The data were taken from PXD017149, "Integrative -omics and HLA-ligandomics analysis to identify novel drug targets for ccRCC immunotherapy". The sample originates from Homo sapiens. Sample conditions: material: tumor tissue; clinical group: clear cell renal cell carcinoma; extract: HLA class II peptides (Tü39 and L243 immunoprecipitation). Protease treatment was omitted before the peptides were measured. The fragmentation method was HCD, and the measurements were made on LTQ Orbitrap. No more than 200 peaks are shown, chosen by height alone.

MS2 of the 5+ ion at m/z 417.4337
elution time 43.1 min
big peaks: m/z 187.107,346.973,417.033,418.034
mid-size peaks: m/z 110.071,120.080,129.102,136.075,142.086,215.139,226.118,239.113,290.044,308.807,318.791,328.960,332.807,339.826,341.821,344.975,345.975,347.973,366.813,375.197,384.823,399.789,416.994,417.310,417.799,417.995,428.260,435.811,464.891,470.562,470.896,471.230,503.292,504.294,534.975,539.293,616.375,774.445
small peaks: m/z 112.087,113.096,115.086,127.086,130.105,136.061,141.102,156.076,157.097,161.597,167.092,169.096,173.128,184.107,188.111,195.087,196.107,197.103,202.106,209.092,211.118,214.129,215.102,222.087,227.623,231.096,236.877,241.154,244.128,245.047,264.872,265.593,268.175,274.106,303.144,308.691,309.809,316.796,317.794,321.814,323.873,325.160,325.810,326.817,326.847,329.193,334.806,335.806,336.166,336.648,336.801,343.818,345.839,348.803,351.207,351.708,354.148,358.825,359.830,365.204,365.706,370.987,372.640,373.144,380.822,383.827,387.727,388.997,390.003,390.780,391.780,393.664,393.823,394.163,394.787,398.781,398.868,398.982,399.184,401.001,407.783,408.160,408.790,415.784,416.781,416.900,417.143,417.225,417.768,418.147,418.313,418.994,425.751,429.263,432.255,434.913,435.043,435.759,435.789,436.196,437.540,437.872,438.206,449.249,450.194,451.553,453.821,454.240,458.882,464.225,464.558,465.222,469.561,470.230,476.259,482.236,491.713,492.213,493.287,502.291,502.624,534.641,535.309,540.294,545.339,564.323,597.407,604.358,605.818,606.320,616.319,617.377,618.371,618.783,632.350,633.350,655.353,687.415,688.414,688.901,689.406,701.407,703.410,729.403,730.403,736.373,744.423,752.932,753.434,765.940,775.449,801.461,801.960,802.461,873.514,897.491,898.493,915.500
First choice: DKTHPQFRSIVSALKREA
Confidence: high, 90%
Elemental formula: C91H151N29O27
Mass error: -0.6 ppm
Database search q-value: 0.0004
Source protein: Complement C5 (C5, P01031)
Position in protein: 1199-1216
Protein's organism: Homo sapiens
Observed mass: 2082.132 Da
Order not fixed by the main ion series: D1-K2, T3-H4, F7-I10, R16-A18
Assignments:
- H immonium, 110.071
- R-NH3 immonium, 112.087
- F immonium, 120.080
- b2-H2O, 226.118
- b2, 244.128
- y5^2, 308.691
- y3, 375.197
- y7^2, 387.727
- y8-H2O^2, 428.260
- a4, 454.240
- b4-H2O, 464.225
- b4, 482.236
- y13^3, 502.291
- y13^3+i, 502.624
- y4, 503.292
- y4+i, 504.294
- y14^3, 534.641
- y14^3+i, 534.975
- y14^3+2i, 535.309
- b10^2, 605.818
- b10^2+i, 606.320
- y5, 616.375
- y5+i, 617.377
- b11^2, 655.353
- y6, 687.415
- y6+i, 688.414
- y12^2, 688.901
- y12^2+i, 689.406
- y13-NH3^2, 744.423
- y13^2, 752.932
- y13^2+i, 753.434
- y7, 774.445
- y7+i, 775.449
- y14^2, 801.461
- y14^2+i, 801.960
- y14^2+2i, 802.461
- y8, 873.514